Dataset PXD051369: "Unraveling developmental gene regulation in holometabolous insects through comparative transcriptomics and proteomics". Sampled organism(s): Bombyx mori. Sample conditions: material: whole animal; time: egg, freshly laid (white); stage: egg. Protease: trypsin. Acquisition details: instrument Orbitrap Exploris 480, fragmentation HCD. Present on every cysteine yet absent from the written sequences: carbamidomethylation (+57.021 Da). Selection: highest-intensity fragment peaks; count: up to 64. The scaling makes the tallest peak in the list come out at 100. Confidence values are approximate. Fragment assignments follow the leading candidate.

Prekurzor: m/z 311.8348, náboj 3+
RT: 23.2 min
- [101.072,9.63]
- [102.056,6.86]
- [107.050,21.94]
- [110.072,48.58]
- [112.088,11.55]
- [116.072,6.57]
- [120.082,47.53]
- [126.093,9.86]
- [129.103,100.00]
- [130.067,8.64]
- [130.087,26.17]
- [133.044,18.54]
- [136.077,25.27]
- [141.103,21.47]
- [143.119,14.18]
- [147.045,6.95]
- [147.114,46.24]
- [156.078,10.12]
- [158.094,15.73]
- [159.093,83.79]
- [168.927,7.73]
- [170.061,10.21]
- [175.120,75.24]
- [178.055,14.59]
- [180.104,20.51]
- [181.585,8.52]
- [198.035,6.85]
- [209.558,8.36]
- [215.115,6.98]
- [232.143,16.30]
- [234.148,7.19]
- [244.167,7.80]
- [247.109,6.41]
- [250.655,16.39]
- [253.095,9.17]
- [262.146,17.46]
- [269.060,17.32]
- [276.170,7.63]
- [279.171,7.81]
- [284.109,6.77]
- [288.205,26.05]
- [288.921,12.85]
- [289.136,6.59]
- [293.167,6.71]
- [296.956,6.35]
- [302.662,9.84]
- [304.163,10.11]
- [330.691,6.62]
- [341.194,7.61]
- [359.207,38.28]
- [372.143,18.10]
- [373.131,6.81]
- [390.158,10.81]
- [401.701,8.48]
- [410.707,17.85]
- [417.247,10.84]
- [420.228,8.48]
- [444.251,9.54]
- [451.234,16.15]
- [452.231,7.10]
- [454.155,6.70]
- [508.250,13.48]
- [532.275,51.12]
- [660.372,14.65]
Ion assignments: 175.12 y1 +R | 288.21 y2 +I | 417.25 y3 +E | 532.28 y4 +D | 660.37 y5 +K | 330.69 y5²⁺ | 410.71 y6²⁺ +C | 158.09 y1-NH3 | 401.70 y6-H2O²⁺ | 102.06 imm E | 112.09 imm R-NH3 | 133.04 imm C(cam)
Peptide: ICKDEIR, probability 99%
Modifications: only the fixed ones
Elemental formula: C38H68N12O13S
Monoisotopic mass: 932.4750 Da
Bond coverage: 6 of 6
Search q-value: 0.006
Measured neutral mass: 932.483 Da